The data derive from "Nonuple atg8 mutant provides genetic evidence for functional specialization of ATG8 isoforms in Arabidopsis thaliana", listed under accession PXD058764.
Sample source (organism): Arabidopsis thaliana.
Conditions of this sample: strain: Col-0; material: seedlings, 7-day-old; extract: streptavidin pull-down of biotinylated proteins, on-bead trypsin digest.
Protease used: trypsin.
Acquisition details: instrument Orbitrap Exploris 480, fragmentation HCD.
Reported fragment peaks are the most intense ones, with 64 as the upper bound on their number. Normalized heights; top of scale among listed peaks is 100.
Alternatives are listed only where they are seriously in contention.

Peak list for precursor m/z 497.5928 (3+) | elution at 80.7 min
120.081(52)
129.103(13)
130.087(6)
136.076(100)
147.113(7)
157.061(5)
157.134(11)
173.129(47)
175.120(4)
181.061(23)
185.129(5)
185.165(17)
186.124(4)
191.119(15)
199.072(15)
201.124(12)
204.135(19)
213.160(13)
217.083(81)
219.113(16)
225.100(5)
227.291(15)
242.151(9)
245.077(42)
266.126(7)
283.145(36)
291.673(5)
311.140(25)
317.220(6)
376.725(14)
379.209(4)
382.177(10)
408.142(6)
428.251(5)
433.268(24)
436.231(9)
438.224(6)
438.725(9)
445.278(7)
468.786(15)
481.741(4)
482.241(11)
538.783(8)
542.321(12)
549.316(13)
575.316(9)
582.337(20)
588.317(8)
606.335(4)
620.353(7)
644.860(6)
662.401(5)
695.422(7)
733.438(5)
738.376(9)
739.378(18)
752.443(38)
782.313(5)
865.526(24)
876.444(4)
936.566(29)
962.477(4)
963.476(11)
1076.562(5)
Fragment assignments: y1 +K 147.11; y2 +G 204.14; y3 +I 317.22; y4 +Q 445.28; y5 +H 582.34; y5^2 291.67; y6 +L 695.42; y7 +G 752.44; y7^2 376.73; y8 +L 865.53; y8^2 433.27; y9 +A 936.57; y9^2 468.79; y10^2 +F 542.32; b2 +DE 245.08; b3 +Y 408.14; y1-H2O 129.10; y1-NH3 130.09; y2-H2O 186.12; y4-NH3 428.25; a2 217.08; internal-AL-CO 157.13; internal-AL 185.13; internal-FA-CO 191.12; internal-FA 219.11; internal-QI 242.15; internal-HQ 266.13; internal-YF-CO 283.15; internal-YF 311.14; internal-LHQ 379.21; internal-YFA 382.18; internal-GLHQ 436.23; imm F 120.08; imm Y 136.08
Shortlist:
* DEYFALGLHQIGK (near certain, 99%)
PTMs: none
Chemical formula: C69H103N17O20
Precursor error: +0.0 ppm